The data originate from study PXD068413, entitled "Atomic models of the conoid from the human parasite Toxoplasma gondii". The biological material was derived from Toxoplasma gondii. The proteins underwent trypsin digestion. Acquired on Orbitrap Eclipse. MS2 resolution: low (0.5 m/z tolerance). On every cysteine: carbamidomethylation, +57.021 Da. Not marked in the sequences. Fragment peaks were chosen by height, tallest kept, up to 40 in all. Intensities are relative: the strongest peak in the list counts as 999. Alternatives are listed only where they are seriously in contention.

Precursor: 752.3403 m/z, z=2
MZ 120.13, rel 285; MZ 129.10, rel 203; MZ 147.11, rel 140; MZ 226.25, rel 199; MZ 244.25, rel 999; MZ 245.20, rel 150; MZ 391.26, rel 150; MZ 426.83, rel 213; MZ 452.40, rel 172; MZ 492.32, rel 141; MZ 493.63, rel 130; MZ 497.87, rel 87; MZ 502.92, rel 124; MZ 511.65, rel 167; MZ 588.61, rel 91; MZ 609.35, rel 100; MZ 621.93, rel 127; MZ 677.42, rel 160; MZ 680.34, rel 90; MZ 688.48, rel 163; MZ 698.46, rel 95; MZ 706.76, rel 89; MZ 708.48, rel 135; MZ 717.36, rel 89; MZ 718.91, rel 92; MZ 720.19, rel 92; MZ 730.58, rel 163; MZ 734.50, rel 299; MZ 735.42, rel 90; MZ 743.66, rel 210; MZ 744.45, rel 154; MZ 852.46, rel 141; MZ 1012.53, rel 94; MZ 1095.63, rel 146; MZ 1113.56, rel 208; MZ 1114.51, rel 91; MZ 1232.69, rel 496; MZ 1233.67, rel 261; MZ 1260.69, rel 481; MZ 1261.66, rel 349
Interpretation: RCYEAATCTFPK
Estimated probability: 99%
PTMs: only the fixed ones
Monoisotopic mass: 1502.6646 Da
Precursor error: +0.9 ppm
Bonds covered: 7 of 11
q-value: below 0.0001
Protein: Ribosomal protein RPL23A (RPL23A, A0A125YU29)
Neutral mass: 1502.666 Da
Residues whose order the peaks leave open: R1-E4, A6-T7
Explained peaks:
- y1, 147.11
- y2, 244.25
- y3, 391.26
- y4, 492.32
- b4, 609.35
- b5, 680.34
- b7, 852.46
- b7 2+, 426.83
- b8, 1012.53
- b9, 1113.56
- b10, 1260.69
- y2-H2O, 226.25
- a3, 452.40
- a1 or y1-H2O, 129.10
- precursor-H2O 2+, 743.66
- imm F, 120.13
- b9 M+1, 1114.51
- b10 M+1, 1261.66